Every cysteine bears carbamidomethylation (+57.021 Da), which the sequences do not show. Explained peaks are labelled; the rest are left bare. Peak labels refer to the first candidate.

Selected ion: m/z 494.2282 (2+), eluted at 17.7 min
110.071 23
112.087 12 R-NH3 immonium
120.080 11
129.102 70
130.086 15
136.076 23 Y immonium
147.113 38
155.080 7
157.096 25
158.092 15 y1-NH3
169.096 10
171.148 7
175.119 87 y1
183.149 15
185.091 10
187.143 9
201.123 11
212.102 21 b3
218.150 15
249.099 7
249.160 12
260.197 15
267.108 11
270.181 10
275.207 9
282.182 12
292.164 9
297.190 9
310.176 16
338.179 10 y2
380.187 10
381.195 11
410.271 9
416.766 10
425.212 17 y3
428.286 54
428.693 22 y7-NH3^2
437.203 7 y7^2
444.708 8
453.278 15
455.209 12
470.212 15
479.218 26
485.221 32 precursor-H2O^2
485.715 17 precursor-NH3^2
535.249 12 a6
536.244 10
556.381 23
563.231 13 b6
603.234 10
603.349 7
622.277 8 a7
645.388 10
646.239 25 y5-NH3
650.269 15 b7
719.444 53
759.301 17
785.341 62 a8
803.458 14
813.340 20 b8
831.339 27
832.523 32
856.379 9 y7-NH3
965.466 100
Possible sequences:
  GGPLSESYR + a sodium ion in place of a proton (+21.982 Da) (site open) (confidence 90%)
Neutral mass: 986.442 Da

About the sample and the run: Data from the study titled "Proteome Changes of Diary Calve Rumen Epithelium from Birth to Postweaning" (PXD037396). The sample material stems from Bos taurus. The sample: strain: Holstein; material: rumen epithelium. Proteolysis was carried out with trypsin. Precursors were fragmented using HCD; instrument: Q Exactive HF.